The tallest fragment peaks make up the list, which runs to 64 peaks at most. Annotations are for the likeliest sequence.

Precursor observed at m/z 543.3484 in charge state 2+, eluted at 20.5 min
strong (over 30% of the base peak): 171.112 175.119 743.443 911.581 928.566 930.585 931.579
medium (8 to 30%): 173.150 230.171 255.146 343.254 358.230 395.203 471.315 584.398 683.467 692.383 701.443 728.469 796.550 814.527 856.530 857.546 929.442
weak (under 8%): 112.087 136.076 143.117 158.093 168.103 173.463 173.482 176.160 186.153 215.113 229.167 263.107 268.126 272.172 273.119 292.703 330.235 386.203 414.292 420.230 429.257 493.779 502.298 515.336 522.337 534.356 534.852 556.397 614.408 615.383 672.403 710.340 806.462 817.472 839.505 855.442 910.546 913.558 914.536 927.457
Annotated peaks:
112.087: imm(R-NH3)
158.093: y1-NH3
175.119: y1
230.171: cleaved tag
273.119: y2-NH3
330.235: a1
358.230: b1
386.203: y3-NH3
471.315: b2
502.298: y4
556.397: a3
584.398: b3
615.383: y5
683.467: b4
728.469: y6
796.550: b5
911.581: b6
Proposed sequence: [+229.1629]-QLIVIDR - 99%
Chemical formula: C46[13C]4H89N12[15N]O13
Calculated monoisotopic mass: 1084.6807 Da
Bonds covered: 6 of 6
Protein's organism: Chlamydomonas reinhardtii

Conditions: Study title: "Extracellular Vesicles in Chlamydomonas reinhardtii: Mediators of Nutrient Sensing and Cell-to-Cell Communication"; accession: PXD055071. The sample material stems from Chlamydomonas reinhardtii. Sample conditions: material: extracellular vesicles from culture medium. Cleavage enzyme: trypsin. The measurements used Orbitrap Fusion as the mass spectrometer and HCD for fragmentation.